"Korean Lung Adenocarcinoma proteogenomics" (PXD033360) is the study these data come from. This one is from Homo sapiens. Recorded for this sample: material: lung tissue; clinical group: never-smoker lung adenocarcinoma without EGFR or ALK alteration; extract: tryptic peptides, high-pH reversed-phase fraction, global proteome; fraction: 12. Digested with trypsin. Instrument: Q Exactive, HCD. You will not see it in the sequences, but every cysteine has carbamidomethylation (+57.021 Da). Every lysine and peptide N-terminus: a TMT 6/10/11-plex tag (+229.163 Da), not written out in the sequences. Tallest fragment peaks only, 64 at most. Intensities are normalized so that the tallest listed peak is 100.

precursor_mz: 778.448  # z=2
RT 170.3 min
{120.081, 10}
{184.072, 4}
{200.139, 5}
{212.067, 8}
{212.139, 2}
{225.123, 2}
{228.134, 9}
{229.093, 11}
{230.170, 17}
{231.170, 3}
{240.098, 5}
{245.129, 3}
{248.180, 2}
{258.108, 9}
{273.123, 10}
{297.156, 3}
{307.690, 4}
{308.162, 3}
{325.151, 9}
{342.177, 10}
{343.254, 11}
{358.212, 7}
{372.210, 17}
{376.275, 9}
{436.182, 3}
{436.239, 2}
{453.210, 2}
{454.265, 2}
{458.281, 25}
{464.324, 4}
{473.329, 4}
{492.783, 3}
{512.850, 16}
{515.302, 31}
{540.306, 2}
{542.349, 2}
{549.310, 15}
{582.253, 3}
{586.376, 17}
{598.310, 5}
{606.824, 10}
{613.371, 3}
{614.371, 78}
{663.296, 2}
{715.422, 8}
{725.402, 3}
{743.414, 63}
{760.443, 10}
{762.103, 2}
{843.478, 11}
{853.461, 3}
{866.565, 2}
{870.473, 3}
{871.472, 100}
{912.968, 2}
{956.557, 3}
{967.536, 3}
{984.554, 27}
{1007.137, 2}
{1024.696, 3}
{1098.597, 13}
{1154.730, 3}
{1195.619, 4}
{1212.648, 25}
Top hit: IDGVEQLNNILV
Certainty: firm, 99%
Competing matches: none
Molecular formula: C66[13C]4H119N16[15N]O22
Calculated mass: 1554.8820 Da
Intensity explained: 71%
Backbone bonds with an ion: 10 of 11
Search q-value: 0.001
Species: Homo sapiens
Measured neutral mass: 1554.881 Da
Cleavage: one end was not made by the enzyme
Residues whose order the peaks leave open: L11-V12
Peak annotations:
{120.081, 10} = unassigned
{184.072, 4} = unassigned
{200.139, 5} = internal-LN-CO
{212.067, 8} = unassigned
{212.139, 2} = unassigned
{225.123, 2} = unassigned
{228.134, 9} = internal-LN
{229.093, 11} = internal-NN
{230.170, 17} = intact tag
{231.170, 3} = y2
{240.098, 5} = internal-EQ-H2O
{245.129, 3} = unassigned
{248.180, 2} = unassigned
{258.108, 9} = internal-EQ
{273.123, 10} = unassigned
{297.156, 3} = unassigned
{307.690, 4} = unassigned
{308.162, 3} = unassigned
{325.151, 9} = unassigned
{342.177, 10} = internal-LNN
{343.254, 11} = b1
{358.212, 7} = unassigned
{372.210, 17} = unassigned
{376.275, 9} = unassigned
{436.182, 3} = unassigned
{436.239, 2} = unassigned
{453.210, 2} = unassigned
{454.265, 2} = unassigned
{458.281, 25} = b2
{464.324, 4} = unassigned
{473.329, 4} = unassigned
{492.783, 3} = unassigned
{512.850, 16} = unassigned
{515.302, 31} = b3
{540.306, 2} = unassigned
{542.349, 2} = unassigned
{549.310, 15} = unassigned
{582.253, 3} = unassigned
{586.376, 17} = a4
{598.310, 5} = unassigned
{606.824, 10} = unassigned
{613.371, 3} = unassigned
{614.371, 78} = b4
{663.296, 2} = unassigned
{715.422, 8} = a5
{725.402, 3} = b5-H2O
{743.414, 63} = b5
{760.443, 10} = unassigned
{762.103, 2} = unassigned
{843.478, 11} = a6
{853.461, 3} = b6-H2O
{866.565, 2} = unassigned
{870.473, 3} = unassigned
{871.472, 100} = b6
{912.968, 2} = unassigned
{956.557, 3} = a7
{967.536, 3} = b7-NH3
{984.554, 27} = b7
{1007.137, 2} = unassigned
{1024.696, 3} = unassigned
{1098.597, 13} = b8
{1154.730, 3} = unassigned
{1195.619, 4} = b9-NH3
{1212.648, 25} = b9